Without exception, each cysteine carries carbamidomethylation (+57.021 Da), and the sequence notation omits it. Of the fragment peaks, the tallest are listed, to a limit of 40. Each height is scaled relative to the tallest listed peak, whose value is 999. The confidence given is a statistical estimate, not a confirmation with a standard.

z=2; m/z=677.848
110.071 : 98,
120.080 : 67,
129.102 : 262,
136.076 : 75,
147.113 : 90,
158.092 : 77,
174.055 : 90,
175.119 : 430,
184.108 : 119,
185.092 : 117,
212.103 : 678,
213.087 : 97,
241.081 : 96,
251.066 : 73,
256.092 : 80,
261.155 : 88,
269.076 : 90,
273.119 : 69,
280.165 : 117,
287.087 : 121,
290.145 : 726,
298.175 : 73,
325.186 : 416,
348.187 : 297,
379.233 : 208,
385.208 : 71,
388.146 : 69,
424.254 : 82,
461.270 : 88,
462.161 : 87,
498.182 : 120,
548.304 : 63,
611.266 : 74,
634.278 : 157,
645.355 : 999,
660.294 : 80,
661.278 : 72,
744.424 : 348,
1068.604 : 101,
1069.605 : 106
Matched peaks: 147.113 -> y(1) +K | 261.155 -> y(2) +N | 348.187 -> y(3) +S | 461.270 -> y(4) +I | 548.304 -> y(5) +S | 645.355 -> y(6) +P | 744.424 -> y(7) +V | 1068.604 -> y(10) +PNL | 287.087 -> b(2) +(+42.01)-ED | 498.182 -> b(4) +PN | 611.266 -> b(5) +L | 129.102 -> y(1)-H2O | 269.076 -> b(2)-H2O | 280.165 -> int PSI-H2O | 298.175 -> int PSI | 325.186 -> int PNL | 385.208 -> int PSIS | 424.254 -> int PNLV | 1069.605 -> y(10) M+1
Candidate: (+42.01)-EDPNLVPSISNK (prob. 99%)
Molecular formula: C58H95N15O22 | Monoisotopic mass: 1353.6776 Da | Bonds covered: 9 of 11 | Protein: Cytochrome c oxidase subunit 5B, mitochondrial (COX5B, P10606) | Residues: 75-86 | Taxon: Homo sapiens | Measured neutral mass: 1353.681 Da

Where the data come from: The sample under study is from Homo sapiens. The sample: clinical group: histologically normal; time: adult; material: heart; extract: SDS-PAGE gel protein fractionation; method: gel fractionation, LTQ Orbitrap Elite; fraction: 21. Peptides were generated by digestion with trypsin. Fragmentation mode: HCD.